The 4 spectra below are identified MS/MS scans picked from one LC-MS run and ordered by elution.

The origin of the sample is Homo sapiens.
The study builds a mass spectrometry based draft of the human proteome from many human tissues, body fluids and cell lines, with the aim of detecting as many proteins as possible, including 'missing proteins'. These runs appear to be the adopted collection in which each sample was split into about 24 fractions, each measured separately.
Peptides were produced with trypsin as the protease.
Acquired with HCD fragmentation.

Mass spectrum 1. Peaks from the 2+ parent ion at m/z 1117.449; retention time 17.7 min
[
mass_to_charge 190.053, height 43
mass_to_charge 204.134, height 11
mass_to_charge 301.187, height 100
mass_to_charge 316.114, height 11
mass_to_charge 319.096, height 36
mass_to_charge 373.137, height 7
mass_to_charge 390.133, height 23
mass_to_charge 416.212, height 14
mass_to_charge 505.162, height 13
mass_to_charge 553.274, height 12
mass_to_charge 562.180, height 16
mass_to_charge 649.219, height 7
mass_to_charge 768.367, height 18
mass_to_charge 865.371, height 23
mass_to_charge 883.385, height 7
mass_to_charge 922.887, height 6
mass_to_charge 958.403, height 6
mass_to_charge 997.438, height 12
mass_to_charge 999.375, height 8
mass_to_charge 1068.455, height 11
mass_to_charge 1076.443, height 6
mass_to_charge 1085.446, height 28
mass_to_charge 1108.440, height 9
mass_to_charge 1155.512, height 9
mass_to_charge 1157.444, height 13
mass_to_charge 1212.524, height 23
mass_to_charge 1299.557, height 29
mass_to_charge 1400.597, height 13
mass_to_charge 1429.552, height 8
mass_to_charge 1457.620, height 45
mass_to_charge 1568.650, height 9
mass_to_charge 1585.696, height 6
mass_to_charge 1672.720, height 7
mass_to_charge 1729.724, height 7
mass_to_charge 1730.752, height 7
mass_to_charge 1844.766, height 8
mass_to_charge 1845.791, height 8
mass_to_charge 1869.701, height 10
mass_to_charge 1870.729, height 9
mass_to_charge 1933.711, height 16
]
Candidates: {"(carb)-M(ox)EANGSQGTSGSANDSQHDPGK": 0.99}
Formula: C84H132N30O40S
Matched intensity: 61%
Taxon: Homo sapiens
Residues the ladder does not order: M1-N4, S16-Q17, G21-K22
Labelled peaks: 204.134 -> y2, 301.187 -> y3, 416.212 -> y4, 505.162 -> b4, 553.274 -> y5, 649.219 -> b6, 768.367 -> y7, 865.371 -> y18++, 883.385 -> y8, 997.438 -> y9, 1068.455 -> y10, 1108.440 -> parent-H2O++, 1155.512 -> y11, 1212.524 -> y12, 1299.557 -> y13, 1400.597 -> y14, 1457.620 -> y15, 1568.650 -> y16-NH3, 1585.696 -> y16, 1672.720 -> y17, 1729.724 -> y18, 1933.711 -> b19

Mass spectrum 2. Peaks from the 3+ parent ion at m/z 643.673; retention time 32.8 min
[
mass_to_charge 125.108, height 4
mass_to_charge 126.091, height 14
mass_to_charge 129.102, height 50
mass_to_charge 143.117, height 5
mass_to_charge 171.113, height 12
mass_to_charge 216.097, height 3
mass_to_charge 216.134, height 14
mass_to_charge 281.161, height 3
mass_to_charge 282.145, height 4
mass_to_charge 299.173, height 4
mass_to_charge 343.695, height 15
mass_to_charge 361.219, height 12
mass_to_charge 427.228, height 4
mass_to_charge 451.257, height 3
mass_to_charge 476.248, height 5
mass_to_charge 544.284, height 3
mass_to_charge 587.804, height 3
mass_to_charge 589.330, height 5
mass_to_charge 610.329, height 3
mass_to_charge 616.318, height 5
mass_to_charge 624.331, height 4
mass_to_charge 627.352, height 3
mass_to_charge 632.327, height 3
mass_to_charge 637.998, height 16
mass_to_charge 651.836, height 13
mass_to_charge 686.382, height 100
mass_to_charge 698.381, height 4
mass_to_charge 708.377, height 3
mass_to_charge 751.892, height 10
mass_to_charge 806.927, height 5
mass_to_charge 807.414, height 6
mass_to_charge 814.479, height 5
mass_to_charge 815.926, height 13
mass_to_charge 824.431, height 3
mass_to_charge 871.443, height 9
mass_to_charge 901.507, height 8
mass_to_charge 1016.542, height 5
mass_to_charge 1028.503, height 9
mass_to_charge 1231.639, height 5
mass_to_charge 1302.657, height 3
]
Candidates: {"(ac)-KQQSIAGSADSKPIDVSR": 0.99}
Formula: C80H137N25O30
Matched intensity: 81%
Taxon: Homo sapiens
Residues the ladder does not order: V16-R18
Labelled peaks: 143.117 -> a1, 171.113 -> b1, 216.097 -> QS internal, 216.134 -> SK internal, 281.161 -> b2-H2O, 282.145 -> b2-NH3, 299.173 -> b2, 343.695 -> y6++, 361.219 -> y3, 427.228 -> b3, 451.257 -> y8++, 476.248 -> y4, 544.284 -> y10++, 587.804 -> y11++, 589.330 -> y5, 610.329 -> b5-NH3, 616.318 -> y12++, 627.352 -> b5, 637.998 -> parent-NH3+++, 651.836 -> y13++, 686.382 -> y6, 698.381 -> b6, 708.377 -> y14++, 751.892 -> y15++, 806.927 -> y16-H2O++, 807.414 -> y16-NH3++, 814.479 -> y7, 815.926 -> y16++, 824.431 -> b8-H2O, 871.443 -> y17-NH3++, 901.507 -> y8, 1016.542 -> y9, 1028.503 -> b10, 1231.639 -> y12, 1302.657 -> y13

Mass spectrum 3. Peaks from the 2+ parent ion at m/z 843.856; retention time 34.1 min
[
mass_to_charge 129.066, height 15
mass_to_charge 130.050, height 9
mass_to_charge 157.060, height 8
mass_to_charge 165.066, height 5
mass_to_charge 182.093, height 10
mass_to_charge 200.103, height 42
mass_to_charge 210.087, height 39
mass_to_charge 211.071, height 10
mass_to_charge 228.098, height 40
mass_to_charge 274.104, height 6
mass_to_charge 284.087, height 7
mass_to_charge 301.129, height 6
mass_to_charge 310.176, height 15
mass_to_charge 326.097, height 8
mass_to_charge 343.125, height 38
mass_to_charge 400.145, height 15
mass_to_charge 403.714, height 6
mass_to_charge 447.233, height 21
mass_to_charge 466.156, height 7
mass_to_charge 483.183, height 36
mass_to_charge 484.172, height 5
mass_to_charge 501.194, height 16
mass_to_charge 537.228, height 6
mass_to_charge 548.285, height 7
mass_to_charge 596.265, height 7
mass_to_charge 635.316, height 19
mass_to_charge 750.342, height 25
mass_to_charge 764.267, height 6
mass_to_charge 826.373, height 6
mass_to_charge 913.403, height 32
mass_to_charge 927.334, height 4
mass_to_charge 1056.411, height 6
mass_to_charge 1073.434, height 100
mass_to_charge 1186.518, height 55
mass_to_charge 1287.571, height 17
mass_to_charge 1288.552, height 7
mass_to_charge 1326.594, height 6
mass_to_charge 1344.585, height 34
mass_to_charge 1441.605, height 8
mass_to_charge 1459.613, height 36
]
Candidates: {"(ac)-NADGTIC(cam)YDSTHYK": 0.99}
Formula: C71H103N19O27S
Matched intensity: 89%
Taxon: Homo sapiens
Residues the ladder does not order: Y13-K14
Labelled peaks: 129.066 -> a1, 157.060 -> b1, 200.103 -> a2, 210.087 -> b2-H2O, 211.071 -> b2-NH3, 228.098 -> b2, 274.104 -> DGT internal, 301.129 -> HY internal, 310.176 -> y2, 326.097 -> b3-NH3, 343.125 -> b3, 400.145 -> b4, 447.233 -> y3, 483.183 -> b5-H2O, 484.172 -> b5-NH3, 501.194 -> b5, 548.285 -> y4, 596.265 -> b6-H2O, 635.316 -> y5, 750.342 -> y6, 913.403 -> y7, 1056.411 -> y8-NH3, 1073.434 -> y8, 1186.518 -> y9, 1287.571 -> y10, 1344.585 -> y11, 1441.605 -> y12-H2O, 1459.613 -> y12

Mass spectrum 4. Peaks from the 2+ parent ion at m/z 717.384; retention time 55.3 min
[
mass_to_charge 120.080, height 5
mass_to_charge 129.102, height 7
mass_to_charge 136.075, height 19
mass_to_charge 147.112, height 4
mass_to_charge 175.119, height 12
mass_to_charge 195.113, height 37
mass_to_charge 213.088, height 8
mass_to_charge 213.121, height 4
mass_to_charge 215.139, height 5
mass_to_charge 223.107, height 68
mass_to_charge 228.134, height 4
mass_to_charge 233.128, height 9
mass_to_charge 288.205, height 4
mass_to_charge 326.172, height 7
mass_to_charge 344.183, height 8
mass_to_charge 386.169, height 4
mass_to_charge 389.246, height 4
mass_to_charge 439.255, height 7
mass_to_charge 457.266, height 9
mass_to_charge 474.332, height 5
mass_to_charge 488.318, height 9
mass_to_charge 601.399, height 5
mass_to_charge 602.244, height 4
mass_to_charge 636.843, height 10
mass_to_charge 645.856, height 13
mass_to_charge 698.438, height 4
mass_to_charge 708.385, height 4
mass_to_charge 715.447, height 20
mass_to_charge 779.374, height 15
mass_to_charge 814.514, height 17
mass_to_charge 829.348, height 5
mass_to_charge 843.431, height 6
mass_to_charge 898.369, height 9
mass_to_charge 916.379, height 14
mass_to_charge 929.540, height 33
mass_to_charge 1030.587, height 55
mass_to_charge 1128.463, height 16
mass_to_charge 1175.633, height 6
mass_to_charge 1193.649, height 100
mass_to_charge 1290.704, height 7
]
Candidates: {"(ac)-TPYTDVNIVTIR": 0.99}
Formula: C64H104N16O21
Matched intensity: 70%
Taxon: Homo sapiens
Residues the ladder does not order: none
Labelled peaks: 136.075 -> Y immonium, 175.119 -> y1, 213.121 -> a2, 215.139 -> TI internal, 223.107 -> b2-H2O, 228.134 -> NI internal, 288.205 -> y2, 386.169 -> b3-H2O, 389.246 -> y3, 488.318 -> y4, 601.399 -> y5, 602.244 -> b5-H2O, 636.843 -> y11-H2O++, 645.856 -> y11++, 708.385 -> parent-H2O++, 715.447 -> y6, 814.514 -> y7, 929.540 -> y8, 1030.587 -> y9, 1175.633 -> y10-H2O, 1193.649 -> y10, 1290.704 -> y11